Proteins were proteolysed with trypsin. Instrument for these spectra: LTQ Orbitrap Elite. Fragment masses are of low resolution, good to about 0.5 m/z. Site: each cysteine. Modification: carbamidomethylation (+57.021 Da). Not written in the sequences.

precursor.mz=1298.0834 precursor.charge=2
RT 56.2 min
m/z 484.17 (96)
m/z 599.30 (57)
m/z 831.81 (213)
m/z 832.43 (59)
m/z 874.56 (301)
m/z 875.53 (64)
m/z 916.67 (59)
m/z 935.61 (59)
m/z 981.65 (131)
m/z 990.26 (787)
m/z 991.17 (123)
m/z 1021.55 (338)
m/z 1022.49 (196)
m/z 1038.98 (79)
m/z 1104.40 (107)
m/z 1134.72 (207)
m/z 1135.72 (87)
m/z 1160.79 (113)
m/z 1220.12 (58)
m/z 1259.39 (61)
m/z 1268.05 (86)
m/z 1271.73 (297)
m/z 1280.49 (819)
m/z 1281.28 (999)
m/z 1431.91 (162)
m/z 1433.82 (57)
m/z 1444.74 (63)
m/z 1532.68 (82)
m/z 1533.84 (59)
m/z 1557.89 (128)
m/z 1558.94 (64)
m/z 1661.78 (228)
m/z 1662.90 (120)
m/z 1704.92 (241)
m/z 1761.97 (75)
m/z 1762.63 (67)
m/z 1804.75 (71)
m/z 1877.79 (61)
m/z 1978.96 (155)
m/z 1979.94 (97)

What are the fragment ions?
m/z 484.17: y4+
m/z 599.30: b5-H2O+
m/z 831.81: y14++
m/z 874.56: y8+
m/z 875.53: y8+ iso1
m/z 916.67: b8-H2O+
m/z 990.26: y17++
m/z 1021.55: y9+
m/z 1022.49: y9+ iso1
m/z 1104.40: y19++
m/z 1134.72: y10+
m/z 1135.72: y10+ iso1
m/z 1160.79: y20++
m/z 1271.73: y11+
m/z 1431.91: y12+
m/z 1433.82: a12+
m/z 1444.74: b12-NH3+
m/z 1532.68: y13+
m/z 1533.84: y13+ iso1
m/z 1557.89: b13-NH3+
m/z 1558.94: b13-NH3+ iso1
m/z 1661.78: y14+
m/z 1662.90: y14+ iso1
m/z 1704.92: b14-NH3+
m/z 1761.97: b15-NH3+
m/z 1877.79: y16+
m/z 1978.96: y17+
m/z 1979.94: y17+ iso1

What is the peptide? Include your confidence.
QFLIDTTDETCHLFGGFEHGDR, confident, 99%

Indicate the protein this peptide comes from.
Uncharacterized protein (Tb08.5H5.480, Q57UJ2), residues 626 to 647.